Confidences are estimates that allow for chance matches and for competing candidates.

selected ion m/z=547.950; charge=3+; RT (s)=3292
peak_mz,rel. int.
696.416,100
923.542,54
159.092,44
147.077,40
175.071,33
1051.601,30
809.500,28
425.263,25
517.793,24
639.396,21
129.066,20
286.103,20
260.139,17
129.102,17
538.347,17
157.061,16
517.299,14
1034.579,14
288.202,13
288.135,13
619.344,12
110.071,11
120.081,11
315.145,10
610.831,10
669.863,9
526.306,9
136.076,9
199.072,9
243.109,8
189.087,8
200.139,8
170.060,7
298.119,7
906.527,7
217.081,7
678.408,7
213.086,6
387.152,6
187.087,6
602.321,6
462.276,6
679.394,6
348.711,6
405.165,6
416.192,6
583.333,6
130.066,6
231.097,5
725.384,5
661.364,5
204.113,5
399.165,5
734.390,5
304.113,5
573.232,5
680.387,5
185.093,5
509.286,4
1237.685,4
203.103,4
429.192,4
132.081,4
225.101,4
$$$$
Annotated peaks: 110.071 (imm(H)), 147.077 (a2), 157.061 (b2-H2O), 159.092 (imm(W)), 175.071 (b2), 189.087 (int SE-CO), 199.072 (int SE-H2O), 203.103 (int ET-CO), 213.086 (int ET-H2O), 217.081 (int SE), 231.097 (int ET), 243.109 (int QN), 260.139 (int TW-CO), 286.103 (b3-H2O), 288.135 (int TW), 288.202 (y2), 304.113 (b3), 315.145 (int WQ), 348.711 (y6 2+), 387.152 (b4-H2O), 405.165 (b4), 416.192 (int TWQ), 425.263 (y3), 429.192 (int WQN), 462.276 (y8 2+), 517.299 (y9-H2O 2+), 517.793 (y9-NH3 2+), 526.306 (y9 2+), 538.347 (y4), 573.232 (b5-H2O), 610.831 (y10-NH3 2+), 619.344 (y10 2+), 639.396 (y5), 669.863 (y11 2+), 678.408 (y6-H2O), 679.394 (y6-NH3), 696.416 (y6), 725.384 (y12-H2O 2+), 734.390 (y12 2+), 809.500 (y7), 923.542 (y8), 1034.579 (y9-NH3), 1051.601 (y9), 1237.685 (y10)
Suggested sequence: SSETWQNLGTLHRL
How sure: very high
Modifications: none
Theoretical neutral mass: 1640.8271 Da
Share of listed intensity explained: 83%
Bond coverage: 11 of 13
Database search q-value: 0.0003
Protein: Putative protein-lysine deacylase ABHD14B (ABHD14B, Q96IU4)
Neutral mass: 1640.828 Da
Order not fixed by the main ion series: R13-L14

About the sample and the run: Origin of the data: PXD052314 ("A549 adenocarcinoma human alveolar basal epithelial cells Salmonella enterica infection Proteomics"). Species in the dataset: Escherichia coli and Homo sapiens. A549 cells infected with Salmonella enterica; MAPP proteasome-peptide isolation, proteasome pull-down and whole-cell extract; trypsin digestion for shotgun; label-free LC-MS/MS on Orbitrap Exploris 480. Conditions of this sample: strain: A549; material: cells. Data were acquired on peptides that had not been treated with a protease. Fragmentation was carried out by HCD, with Orbitrap Exploris 480 as the instrument.